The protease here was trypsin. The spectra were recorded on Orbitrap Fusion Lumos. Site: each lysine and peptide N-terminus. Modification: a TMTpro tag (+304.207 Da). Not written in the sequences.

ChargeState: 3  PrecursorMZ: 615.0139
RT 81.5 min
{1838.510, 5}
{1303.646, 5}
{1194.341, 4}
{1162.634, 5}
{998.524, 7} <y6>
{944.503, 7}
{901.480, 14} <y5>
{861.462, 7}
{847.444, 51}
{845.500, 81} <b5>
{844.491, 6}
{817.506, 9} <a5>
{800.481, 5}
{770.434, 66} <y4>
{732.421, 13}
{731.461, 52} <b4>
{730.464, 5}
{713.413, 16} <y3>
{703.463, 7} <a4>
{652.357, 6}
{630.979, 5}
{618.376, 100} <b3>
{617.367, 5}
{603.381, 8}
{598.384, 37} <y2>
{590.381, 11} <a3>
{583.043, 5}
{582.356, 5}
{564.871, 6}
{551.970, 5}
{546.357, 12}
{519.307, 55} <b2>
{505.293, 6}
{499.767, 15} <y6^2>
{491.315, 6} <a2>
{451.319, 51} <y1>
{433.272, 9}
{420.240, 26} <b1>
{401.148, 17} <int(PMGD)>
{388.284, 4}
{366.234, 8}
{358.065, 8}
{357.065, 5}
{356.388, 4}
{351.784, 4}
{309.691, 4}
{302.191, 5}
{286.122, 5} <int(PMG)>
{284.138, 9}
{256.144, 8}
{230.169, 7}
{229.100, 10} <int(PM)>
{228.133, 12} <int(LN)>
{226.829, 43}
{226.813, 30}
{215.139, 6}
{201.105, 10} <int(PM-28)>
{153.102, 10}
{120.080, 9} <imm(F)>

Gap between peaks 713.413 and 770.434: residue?
The step is 57.021; glycine (G) has residue mass 57.021 and matches it.

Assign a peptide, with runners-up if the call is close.
DVVLNPMGDFK
Confidence: almost certain, 99%

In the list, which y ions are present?
y1, y2, y3, y4, y5 and y6.

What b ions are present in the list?
b1, b2, b3, b4 and b5.